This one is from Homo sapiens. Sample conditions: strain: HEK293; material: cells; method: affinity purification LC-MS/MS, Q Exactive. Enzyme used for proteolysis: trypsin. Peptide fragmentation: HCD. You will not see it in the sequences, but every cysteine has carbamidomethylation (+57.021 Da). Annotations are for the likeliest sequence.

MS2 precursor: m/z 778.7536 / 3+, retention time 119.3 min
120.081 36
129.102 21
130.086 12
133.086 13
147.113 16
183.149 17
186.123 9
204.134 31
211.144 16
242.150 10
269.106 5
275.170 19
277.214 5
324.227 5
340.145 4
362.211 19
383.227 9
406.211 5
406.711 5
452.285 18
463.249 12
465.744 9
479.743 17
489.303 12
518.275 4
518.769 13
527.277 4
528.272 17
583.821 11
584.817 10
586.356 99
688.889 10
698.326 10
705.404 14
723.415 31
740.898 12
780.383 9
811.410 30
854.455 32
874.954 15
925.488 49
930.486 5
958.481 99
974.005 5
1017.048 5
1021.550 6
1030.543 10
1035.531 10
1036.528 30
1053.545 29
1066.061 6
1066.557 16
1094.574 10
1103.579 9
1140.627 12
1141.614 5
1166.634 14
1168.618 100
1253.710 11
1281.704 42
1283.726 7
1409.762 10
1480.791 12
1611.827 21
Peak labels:
120.081,immonium F
129.102,y1-H2O
130.086,y1-NH3
147.113,y1
183.149,internal PL-CO
186.123,y2-H2O
204.134,y2
211.144,internal PL
242.150,internal IQ
269.106,internal MH
275.170,y3
324.227,internal PLI
340.145,internal AMH
362.211,y7^2
383.227,internal PTLA
406.211,b7^2
406.711,b7^2+i
452.285,internal PLIQ
463.249,y9^2
479.743,b8^2
489.303,y5
518.275,y10-H2O^2
518.769,y10-NH3^2
527.277,y10^2
528.272,b9^2
583.821,y11^2
584.817,b10^2
586.356,y6
688.889,y13^2
698.326,b6
705.404,y7-H2O
723.415,y7
740.898,b13^2
811.410,b7
854.455,y8
874.954,b15^2
925.488,y9
930.486,a8
958.481,b8
974.005,b17^2
1021.550,b18-H2O^2
1030.543,b18^2
1035.531,y10-H2O
1036.528,y10-NH3
1053.545,y10
1066.061,b19^2
1094.574,b20^2
1140.627,a10
1166.634,y11
1168.618,b10
1253.710,a11
1281.704,b11
1409.762,b12
1480.791,b13
1611.827,b14
Assignment: (-17.03)-QMLGERLFPLIQAMHPTLAGK
How sure: firm, 99%
Mods: cyclisation to pyroglutamate on the N-terminus
Formula: C106H172N28O27S2
Theoretical neutral mass: 2333.2388 Da
Matched intensity: 93%
Bonds covered: 15 of 20
Neutral mass: 2333.239 Da
Order taken from the database: Q1-R6